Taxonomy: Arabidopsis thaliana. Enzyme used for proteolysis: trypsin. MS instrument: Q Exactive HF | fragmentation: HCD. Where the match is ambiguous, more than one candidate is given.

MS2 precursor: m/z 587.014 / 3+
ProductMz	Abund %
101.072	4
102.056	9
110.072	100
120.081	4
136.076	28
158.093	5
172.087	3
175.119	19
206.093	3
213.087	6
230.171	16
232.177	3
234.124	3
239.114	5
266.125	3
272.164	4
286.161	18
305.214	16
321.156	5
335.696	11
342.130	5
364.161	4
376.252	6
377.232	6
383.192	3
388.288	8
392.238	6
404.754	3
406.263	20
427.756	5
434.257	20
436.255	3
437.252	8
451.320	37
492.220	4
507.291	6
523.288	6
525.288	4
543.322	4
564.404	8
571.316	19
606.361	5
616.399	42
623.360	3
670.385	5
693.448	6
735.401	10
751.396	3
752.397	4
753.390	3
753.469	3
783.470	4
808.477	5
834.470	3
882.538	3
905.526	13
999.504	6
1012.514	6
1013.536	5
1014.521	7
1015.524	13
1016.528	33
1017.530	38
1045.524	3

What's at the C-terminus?
K (lysine).

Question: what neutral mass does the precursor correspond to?
Subtract 1.00728 from the m/z and multiply the result by 3: 1758.020 Da.

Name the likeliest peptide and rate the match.
- [TMTpro]-TPLHTPDELK[TMTpro], probability 99%

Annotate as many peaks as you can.
451.32,y1+
564.40,y2+
693.45,y3+
808.48,y4+
905.53,y5+
406.26,b1+
616.40,b3+
377.23,b4++
427.76,b5++
342.13,internal PDE
102.06,Imm-E
110.07,Imm-H
305.21,whole tag

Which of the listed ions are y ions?
y1, y2, y3, y4 and y5.

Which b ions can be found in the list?
b1, b3, b4 and b5.